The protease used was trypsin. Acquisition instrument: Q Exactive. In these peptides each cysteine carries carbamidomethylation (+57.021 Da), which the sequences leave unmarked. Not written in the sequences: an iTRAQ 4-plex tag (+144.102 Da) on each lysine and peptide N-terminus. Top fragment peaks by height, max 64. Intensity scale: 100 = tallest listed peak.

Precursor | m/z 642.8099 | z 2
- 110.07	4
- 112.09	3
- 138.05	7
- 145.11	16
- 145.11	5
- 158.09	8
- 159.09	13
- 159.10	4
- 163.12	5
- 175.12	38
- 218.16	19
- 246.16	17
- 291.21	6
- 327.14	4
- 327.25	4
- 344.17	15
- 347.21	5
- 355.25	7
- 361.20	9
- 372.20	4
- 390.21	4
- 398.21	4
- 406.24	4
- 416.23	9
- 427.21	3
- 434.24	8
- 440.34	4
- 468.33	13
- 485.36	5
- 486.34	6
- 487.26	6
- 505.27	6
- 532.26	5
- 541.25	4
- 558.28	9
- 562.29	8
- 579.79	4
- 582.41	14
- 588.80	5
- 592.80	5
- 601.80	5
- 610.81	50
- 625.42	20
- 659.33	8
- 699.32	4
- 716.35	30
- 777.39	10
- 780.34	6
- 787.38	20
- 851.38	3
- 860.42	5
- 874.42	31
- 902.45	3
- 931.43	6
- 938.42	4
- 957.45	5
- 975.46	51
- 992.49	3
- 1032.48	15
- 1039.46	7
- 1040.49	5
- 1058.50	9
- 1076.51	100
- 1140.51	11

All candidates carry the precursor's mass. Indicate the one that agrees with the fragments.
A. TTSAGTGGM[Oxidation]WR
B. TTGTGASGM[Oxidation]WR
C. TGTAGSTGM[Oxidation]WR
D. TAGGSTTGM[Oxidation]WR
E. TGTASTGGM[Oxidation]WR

A.

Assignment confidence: confident
Identified fragments:
imm R-17	112.09
tag ion	145.11
y1-17	158.09
imm W	159.09
y1	175.12
a1	218.16
b1	246.16
y2-17	344.17
b2	347.21
y2	361.20
a3	406.24
b3-18	416.23
b3	434.24
b4-18	487.26
b4	505.27
y5-64	558.28
b5	562.29
precursor-64^2+	610.81
y6-64	659.33
y7-64	716.35
b8	777.39
y7	780.34
y8-64	787.38
y8	851.38
b9-64	860.42
y9-64	874.42
y9	938.42
y10-64	975.46
y10	1039.46